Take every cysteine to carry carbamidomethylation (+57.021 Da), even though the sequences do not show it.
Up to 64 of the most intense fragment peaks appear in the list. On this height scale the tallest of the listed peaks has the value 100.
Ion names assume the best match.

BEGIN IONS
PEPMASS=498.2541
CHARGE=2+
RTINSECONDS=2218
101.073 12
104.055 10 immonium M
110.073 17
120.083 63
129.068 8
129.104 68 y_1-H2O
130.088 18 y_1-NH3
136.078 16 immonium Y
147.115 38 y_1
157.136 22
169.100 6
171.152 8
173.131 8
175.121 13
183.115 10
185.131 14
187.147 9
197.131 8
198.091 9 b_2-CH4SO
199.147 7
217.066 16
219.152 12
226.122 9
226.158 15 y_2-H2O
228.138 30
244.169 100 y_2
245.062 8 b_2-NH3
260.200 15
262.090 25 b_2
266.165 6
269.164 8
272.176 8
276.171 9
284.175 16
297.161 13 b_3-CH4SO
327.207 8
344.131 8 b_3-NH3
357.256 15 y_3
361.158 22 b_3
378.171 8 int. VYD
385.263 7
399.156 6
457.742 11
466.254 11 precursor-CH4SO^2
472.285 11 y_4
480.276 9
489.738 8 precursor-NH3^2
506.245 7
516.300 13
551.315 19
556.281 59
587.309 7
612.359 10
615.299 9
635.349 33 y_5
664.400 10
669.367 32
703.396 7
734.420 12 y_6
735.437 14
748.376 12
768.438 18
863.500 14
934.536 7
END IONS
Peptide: M[+15.9949]NVYDIPK (confidence 99%)
Modified residues: oxidation on M1
Formula: C44H70N10O14S
Precursor error: +14.3 ppm
Share of listed intensity explained: 42%
Cleavages seen: 6 of 7
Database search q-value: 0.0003
Protein: Ribonucleoside-diphosphate reductase (nrdE, A0AAW8RBX0)
Protein positions: 1-8
Protein's organism: Carnobacterium divergens
Precursor neutral mass: 994.494 Da

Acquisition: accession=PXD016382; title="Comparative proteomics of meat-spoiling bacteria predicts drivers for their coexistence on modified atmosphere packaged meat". Digestion of the proteins employed trypsin. The mass spectrometer used was Q Exactive HF-X, with HCD as the fragmentation method.